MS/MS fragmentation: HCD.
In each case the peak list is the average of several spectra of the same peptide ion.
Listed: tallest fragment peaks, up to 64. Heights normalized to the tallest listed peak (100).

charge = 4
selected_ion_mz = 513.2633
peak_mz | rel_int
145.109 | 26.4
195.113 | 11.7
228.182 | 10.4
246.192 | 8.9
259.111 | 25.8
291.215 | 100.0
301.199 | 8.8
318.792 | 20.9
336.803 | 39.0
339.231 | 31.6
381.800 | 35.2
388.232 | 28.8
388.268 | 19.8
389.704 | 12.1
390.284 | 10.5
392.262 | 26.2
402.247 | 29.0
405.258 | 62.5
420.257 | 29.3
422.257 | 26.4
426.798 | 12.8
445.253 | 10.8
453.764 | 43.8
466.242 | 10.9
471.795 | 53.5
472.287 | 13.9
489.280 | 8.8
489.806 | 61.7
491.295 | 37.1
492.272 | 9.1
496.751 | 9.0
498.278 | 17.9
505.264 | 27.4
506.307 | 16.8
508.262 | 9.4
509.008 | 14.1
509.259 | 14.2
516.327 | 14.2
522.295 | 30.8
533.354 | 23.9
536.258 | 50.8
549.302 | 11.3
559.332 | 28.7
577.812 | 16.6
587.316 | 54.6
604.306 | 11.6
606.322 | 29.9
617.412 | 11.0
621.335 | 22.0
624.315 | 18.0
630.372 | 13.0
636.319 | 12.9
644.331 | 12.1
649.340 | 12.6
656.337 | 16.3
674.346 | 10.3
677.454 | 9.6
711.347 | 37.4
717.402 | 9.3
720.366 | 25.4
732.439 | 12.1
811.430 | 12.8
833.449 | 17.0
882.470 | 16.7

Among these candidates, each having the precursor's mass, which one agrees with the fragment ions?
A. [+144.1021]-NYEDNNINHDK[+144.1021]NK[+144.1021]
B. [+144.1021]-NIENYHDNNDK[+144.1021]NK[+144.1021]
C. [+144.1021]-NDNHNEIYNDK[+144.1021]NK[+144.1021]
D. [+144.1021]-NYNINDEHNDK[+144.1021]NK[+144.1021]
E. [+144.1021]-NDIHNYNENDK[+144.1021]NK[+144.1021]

The answer is D. The b and y ion matches total 5 for A, 5 for B, 6 for C, 9 for D and 6 for E.

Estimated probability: 0.99
What each peak is:
tag ion	145.109
y1	291.215
y3²⁺	339.231
y2-NH3	388.232
y2	405.258
y5-NH3²⁺	445.253
y5²⁺	453.764
a3	508.262
p-NH3⁴⁺	509.008
p-NH3⁴⁺ M+1	509.259
y6²⁺	522.295
b3	536.258
y7-H2O²⁺	577.812
y8²⁺	644.331
b4	649.340
y3	677.454